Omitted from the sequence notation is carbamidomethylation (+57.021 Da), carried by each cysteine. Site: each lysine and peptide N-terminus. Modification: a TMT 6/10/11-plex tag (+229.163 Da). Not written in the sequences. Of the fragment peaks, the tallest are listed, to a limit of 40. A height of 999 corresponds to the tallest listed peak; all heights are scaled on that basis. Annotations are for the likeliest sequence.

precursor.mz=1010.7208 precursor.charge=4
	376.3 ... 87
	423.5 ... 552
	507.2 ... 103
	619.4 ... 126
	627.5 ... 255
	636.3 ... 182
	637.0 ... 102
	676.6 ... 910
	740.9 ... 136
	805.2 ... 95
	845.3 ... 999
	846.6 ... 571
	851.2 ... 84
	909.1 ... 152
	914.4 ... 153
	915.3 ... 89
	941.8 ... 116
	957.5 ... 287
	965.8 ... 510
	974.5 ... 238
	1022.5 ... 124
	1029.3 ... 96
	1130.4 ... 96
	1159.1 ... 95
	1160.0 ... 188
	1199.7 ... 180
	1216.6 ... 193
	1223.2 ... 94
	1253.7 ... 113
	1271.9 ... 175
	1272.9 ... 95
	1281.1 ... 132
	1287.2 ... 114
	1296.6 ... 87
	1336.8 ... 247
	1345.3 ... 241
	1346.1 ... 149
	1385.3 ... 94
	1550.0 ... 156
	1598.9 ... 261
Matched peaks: y1 +K at 376.3; y3 +NE at 619.4; y5 +PE at 845.3; y5++ at 423.5; y9++ at 676.6; y10++ +E at 740.9; y11++ +E at 805.2; b6 at 914.4; b7 +D at 1029.3; b8 +T at 1130.4; b18++ at 1160.0; b19++ +I at 1216.6; b21++ +EE at 1345.3; y6-NH3 at 957.5; y9-H3PO4 at 1253.7; y9-H3PO4++ at 627.5; b15-H2O++ at 965.8; b21-H3PO4++ at 1296.6; y6 or b15++ at 974.5; b6 isotope at 915.3
Proposed peptide: ETINNLDTSSS[Phospho]DFTILQEIEEPS[Phospho]LEPENEK (confidence 0.10); or ETINNLDTS[Phospho]S[Phospho]SDFTILQEIEEPSLEPENEK (confidence 0.10); or ETINNLDTS[Phospho]SS[Phospho]DFTILQEIEEPSLEPENEK (confidence 0.10); or ETINNLDTSS[Phospho]SDFTILQEIEEPS[Phospho]LEPENEK (confidence 0.10)
Observed mass: 4038.854 Da

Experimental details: Species: Homo sapiens. The sample: strain: HEK293T; material: cells; extract: phosphopeptide enrichment (Fe-NTA); fraction: 4. Cleaved with trypsin. MS instrument: Orbitrap Fusion Lumos | fragmentation: CID. Expect fragment mass errors of up to 0.5 m/z.